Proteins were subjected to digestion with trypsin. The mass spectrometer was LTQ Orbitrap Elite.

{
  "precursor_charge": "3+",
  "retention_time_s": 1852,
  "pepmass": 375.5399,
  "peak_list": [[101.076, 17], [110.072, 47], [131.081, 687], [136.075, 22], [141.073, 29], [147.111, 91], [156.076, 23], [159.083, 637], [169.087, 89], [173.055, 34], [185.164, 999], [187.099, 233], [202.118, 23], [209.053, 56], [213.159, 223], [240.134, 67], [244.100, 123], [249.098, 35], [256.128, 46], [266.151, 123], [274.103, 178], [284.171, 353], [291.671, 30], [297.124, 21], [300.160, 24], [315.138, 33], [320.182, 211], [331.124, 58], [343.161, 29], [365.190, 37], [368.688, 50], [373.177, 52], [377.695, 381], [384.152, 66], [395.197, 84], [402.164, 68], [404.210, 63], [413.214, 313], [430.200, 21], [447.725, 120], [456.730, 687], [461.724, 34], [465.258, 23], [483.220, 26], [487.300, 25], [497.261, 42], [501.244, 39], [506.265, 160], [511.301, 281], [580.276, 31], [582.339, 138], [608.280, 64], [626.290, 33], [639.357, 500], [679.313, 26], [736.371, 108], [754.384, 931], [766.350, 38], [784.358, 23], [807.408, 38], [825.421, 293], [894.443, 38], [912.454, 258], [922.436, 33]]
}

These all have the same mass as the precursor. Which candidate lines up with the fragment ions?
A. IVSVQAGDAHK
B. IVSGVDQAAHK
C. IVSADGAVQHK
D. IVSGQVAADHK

C fits best. b and y ion matches: 8 for A, 8 for B, 15 for C and 8 for D.

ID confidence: 99%
Fragment assignments: 110.072 (imm(H)) | 147.111 (y1) | 173.055 (DG internal) | 185.164 (a2) | 213.159 (b2) | 274.103 (SAD internal) | 284.171 (y2) | 291.671 (y5++) | 320.182 (y6++) | 331.124 (SADG internal) | 343.161 (DGAV internal) | 365.190 (VQH internal) | 368.688 (y7-H2O++) | 377.695 (y7++) | 404.210 (y8-H2O++) | 413.214 (y8++) | 447.725 (y9-H2O++) | 456.730 (y9++) | 497.261 (y10-H2O++) | 506.265 (y10++) | 511.301 (y4) | 582.339 (y5) | 639.357 (y6) | 736.371 (y7-H2O) | 754.384 (y7) | 807.408 (y8-H2O) | 825.421 (y8) | 894.443 (y9-H2O) | 912.454 (y9)